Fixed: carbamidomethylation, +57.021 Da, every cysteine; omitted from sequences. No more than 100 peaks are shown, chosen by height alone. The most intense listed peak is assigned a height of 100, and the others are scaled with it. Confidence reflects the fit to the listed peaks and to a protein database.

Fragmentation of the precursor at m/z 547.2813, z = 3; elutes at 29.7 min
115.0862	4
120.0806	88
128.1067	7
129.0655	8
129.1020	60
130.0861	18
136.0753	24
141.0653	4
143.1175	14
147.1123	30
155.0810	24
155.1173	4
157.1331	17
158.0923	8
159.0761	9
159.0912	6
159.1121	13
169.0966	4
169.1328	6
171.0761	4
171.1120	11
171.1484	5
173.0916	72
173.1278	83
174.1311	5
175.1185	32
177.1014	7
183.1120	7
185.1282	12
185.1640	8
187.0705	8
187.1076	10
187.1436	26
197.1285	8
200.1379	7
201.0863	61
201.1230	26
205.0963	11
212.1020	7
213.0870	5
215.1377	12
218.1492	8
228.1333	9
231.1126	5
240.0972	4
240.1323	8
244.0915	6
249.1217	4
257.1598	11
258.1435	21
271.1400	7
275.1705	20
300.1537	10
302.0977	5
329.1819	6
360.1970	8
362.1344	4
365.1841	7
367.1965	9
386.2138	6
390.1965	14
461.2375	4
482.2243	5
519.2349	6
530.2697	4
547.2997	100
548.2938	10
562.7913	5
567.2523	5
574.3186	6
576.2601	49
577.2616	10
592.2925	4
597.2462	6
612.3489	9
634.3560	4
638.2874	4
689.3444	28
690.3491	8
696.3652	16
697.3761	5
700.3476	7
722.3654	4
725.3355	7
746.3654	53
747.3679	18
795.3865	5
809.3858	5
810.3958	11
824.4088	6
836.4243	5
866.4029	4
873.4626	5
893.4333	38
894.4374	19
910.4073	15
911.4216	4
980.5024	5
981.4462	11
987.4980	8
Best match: TVVTDHNAIDLDQAK
Certainty: 99%
Competing matches: none in contention
Mods: none
Formula: C69H114N20O26
Share of listed intensity explained: 21%
Backbone bonds with an ion: 8 of 14
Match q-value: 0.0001
Species: Phaeodactylum tricornutum
Precursor neutral mass: 1638.822 Da
Order not fixed by the main ion series: T1-V2, V3-D5, H6-N7, A8-I9, D12-Q13
Marked peaks:
y1-18 129.1020
y1-17 130.0861
y1 147.1123
a2 173.1278
a2 M+1 174.1311
b2-18 183.1120
y2-18 200.1379
b2 201.1230
y2 218.1492
y3-17 329.1819
y4 461.2375
y10(2+) 562.7913
y5 574.3186
y6 689.3444
y6 M+1 690.3491
y8 873.4626

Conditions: The sample was sourced from Phaeodactylum tricornutum. Experimental condition: material: cells. Proteins were digested with trypsin. The spectra were recorded on Q Exactive Plus.